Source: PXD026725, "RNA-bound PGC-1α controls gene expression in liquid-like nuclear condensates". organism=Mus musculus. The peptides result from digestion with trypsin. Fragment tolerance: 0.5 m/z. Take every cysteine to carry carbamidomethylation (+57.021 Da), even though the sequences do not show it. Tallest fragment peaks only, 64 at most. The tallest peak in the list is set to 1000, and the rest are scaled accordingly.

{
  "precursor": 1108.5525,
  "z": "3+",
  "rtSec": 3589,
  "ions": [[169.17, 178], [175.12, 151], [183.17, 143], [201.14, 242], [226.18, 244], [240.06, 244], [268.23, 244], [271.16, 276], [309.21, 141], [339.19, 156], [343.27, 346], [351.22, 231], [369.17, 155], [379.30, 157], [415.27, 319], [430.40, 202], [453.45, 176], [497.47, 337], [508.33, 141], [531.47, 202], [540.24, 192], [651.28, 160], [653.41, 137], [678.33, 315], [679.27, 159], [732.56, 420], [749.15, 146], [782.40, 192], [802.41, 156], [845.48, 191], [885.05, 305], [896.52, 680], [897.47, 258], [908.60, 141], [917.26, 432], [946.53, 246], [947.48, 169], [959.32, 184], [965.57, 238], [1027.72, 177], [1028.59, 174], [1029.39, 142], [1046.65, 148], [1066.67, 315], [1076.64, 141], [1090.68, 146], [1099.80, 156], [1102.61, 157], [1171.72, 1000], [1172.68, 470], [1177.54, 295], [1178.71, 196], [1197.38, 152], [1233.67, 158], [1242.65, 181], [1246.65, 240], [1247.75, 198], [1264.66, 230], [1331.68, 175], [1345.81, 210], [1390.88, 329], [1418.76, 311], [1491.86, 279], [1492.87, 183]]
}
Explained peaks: 343.27 (y3) | 430.40 (y4) | 531.47 (y5) | 732.56 (y7) | 845.48 (y8) | 946.53 (y9) | 1171.72 (y11) | 1331.68 (y12) | 1418.76 (y13) | 917.26 (y17++) | 540.24 (b5) | 653.41 (b6) | 782.40 (b7) | 896.52 (b8) | 497.47 (b9++) | 1177.54 (b11) | 1264.66 (b12) | 1491.86 (b14) | 201.14 (b2-H2O) | 1246.65 (b12-H2O) | 1345.81 (b13-H2O) | 965.57 (a9) | 1102.61 (parent-H2O+++) | 897.47 (b8 isotope) | 947.48 (y9 isotope) | 1172.68 (y11 isotope) | 1178.71 (b11 isotope) | 1247.75 (b12-H2O isotope) | 1492.87 (b14 isotope)
Best hit: AFPSHLENPLASVQPGLM[Oxidation]SCPQTLSNTSPVK (0.98)
Precursor mass error: +0.9 ppm; Taxon: Mus musculus